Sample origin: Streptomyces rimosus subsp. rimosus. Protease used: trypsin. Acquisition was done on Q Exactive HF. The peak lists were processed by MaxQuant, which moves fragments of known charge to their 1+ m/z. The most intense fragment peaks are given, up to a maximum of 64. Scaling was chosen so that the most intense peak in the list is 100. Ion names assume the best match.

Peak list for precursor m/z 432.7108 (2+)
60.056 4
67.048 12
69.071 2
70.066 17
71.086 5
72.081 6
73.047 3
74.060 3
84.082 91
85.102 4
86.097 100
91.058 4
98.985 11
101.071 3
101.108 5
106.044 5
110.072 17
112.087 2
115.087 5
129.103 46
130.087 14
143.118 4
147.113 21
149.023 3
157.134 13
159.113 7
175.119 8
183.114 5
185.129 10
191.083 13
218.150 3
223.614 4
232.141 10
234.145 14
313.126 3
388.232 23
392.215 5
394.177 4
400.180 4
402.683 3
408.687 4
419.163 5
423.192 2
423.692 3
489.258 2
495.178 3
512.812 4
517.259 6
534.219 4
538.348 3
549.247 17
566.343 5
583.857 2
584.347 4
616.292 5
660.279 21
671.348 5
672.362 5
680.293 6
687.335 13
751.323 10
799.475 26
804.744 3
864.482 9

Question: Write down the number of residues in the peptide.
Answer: Peptide length = 7 residues.

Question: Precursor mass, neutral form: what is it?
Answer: The value is 863.407 Da, the product of (m/z − 1.00728) and 2.

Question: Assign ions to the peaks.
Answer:
84.082  imm(K-NH3)
86.097  imm(L/I)
101.071  imm(Q)
101.108  imm(K)
129.103  y1-H2O+
130.087  y1-NH3+
147.113  y1+
157.134  a2+
185.129  b2+
423.192  y3+
534.219  y4-NH3+
616.292  y5-CH4SO+
680.293  y5+
687.335  y6-CH4SO+
751.323  y6+

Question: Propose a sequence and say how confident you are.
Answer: IAEQM(+15.99)EK
Assignment confidence: almost certain, 98%

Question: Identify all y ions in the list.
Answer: y1, y3, y5 and y6.